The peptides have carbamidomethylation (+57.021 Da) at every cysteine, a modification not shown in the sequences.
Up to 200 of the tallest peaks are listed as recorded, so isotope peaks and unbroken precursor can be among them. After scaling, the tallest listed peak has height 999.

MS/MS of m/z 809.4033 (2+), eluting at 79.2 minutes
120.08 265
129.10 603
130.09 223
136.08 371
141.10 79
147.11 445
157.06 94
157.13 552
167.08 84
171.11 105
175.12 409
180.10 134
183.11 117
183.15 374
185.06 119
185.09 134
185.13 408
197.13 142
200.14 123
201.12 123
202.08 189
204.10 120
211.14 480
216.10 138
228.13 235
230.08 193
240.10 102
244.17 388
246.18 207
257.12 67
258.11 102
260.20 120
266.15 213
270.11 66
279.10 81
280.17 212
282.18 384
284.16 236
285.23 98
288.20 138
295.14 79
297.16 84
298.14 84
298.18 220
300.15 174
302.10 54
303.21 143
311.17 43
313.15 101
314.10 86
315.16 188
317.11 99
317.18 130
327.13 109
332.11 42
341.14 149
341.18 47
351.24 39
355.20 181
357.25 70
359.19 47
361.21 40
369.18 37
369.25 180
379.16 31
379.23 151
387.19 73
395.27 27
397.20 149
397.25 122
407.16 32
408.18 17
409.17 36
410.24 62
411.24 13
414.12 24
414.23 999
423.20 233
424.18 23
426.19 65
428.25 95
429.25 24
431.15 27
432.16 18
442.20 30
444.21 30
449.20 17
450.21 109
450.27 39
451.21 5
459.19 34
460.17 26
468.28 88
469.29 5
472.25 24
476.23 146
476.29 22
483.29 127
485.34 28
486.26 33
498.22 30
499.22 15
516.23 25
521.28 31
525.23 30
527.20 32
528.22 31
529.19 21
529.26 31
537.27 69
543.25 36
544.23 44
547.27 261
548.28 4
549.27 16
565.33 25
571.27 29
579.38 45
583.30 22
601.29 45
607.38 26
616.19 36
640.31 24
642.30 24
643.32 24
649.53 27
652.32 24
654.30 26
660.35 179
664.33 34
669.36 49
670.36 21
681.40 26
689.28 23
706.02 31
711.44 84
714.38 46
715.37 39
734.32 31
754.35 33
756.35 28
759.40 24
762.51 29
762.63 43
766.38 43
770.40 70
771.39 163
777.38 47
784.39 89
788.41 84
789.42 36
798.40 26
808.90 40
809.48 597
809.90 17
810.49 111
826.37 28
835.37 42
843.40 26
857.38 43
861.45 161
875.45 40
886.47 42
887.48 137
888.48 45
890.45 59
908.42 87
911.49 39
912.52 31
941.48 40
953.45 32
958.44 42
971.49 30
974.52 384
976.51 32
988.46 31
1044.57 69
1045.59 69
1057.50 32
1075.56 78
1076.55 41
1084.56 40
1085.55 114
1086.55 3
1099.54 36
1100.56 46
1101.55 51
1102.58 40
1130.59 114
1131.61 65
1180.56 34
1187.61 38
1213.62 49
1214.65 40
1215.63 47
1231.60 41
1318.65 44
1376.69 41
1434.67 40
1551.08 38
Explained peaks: y1 (147.11), y2 (246.18), y3 (361.21), y4 (476.23), y5 (547.27), y6 (660.35), y7 (788.41), y8 (887.48), y9 (974.52), y10 (1102.58), y11 (1231.60), y12 (1318.65), b2 (185.13), b3 (300.15), b4 (387.19), b5 (516.23), b9 (958.44), y1-18 (129.10), y1-17 (130.09), y5-18 (529.26), y6-17 (643.32), y7-18 (770.40), y7-17 (771.39), y10-18 (1084.56), y10-17 (1085.55), y11-18 (1213.62), b4-18 (369.18), b5-18 (498.22), a2 (157.13), a4 (359.19), int(QSV-18) (297.16), int(ADD) (302.10), int(DSE-18) (314.10), int(QSV) (315.16), int(DSE) (332.11), int(SVQL) (428.25), int(EQSV) (444.21), int(DSEQ) (460.17), int(SVQL)+i (429.25), b5-18+i (499.22), y8+i (888.48), y10-17+i (1086.55)
Best candidate: ALDSEQSVQLADDVK [very high, 99%]
Molecular formula: C67H112N18O28 | Theoretical neutral mass: 1616.7893 Da | Precursor error: +1.7 ppm | Source protein: Ovule protein (G4V6T7) | Protein positions: 32-46

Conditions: The sample analysed here came from Schistosoma mansoni. The sample: material: male head; time: adult, 45 days after mouse infection; sex: male. The enzyme used for digestion was trypsin.